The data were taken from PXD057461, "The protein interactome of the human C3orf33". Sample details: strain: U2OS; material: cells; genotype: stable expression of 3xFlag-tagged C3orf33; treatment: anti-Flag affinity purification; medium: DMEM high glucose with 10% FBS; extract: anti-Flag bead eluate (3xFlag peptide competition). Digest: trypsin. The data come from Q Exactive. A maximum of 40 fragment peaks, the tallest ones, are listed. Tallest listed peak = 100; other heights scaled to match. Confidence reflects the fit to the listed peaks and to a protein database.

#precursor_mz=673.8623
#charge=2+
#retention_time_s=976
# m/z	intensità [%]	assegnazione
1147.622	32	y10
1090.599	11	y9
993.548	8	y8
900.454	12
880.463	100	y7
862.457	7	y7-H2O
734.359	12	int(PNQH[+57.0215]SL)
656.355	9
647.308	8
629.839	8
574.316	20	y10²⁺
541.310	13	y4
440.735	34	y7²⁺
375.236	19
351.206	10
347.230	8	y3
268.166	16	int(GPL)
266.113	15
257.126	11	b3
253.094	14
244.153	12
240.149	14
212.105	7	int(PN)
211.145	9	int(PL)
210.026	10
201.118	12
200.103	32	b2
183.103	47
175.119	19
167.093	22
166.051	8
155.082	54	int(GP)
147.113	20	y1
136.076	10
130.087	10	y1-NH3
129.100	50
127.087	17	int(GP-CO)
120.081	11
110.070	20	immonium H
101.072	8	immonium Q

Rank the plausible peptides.
AQGPLPNQH[+57.0215]SLK
Assignment confidence: 90%